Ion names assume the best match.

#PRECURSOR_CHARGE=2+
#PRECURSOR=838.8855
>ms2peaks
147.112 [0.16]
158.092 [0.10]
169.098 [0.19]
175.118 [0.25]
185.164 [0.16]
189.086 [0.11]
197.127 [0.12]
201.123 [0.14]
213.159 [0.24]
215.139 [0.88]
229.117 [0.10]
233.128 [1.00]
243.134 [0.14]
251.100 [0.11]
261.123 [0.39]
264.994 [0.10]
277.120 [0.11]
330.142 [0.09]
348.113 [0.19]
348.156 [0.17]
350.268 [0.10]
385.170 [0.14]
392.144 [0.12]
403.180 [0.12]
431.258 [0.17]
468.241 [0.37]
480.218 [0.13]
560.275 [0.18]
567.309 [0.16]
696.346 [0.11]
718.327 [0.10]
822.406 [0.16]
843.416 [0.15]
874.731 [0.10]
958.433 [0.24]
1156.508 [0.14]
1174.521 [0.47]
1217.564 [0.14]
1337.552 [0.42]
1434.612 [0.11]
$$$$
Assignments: 215.139 [a2]; 1174.521 [y10]; 1337.552 [y11]; 468.241 [y4]; 958.433 [y8]; 147.112 [y1]; 567.309 [y5]; 843.416 [y7]; 243.134 [b2]; 1156.508 [y10-18]; 403.180 [internal EVSS]; 392.144 [internal EDF]; 696.346 [y6]; 1434.612 [y12]
Proposed sequence: EIPYSEDFEVSSFK
ID confidence: almost certain, 99%
Not ruled out: n/a
PTMs: none
Elemental formula: C77H109N15O27
Calculated mass: 1675.7617 Da
Precursor error: -3.2 ppm
Matched intensity: 43%
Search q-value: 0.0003
Protein: Centrosome-associated protein 350 (CEP350, Q5VT06)
Position in protein: 2372-2385
Species: Homo sapiens
Measured neutral mass: 1675.756 Da
Stretches of unproven order: E1-I2, S5-E6, S11-F13

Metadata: The biological source of the sample is Homo sapiens. The sample: material: cells; extract: streptavidin pull-down of biotinylated proteins. Digestion of the proteins employed trypsin. Measurements were performed with Q Exactive HF as the instrument. Fragment peaks have been charge-reduced to 1+ wherever their charge could be determined.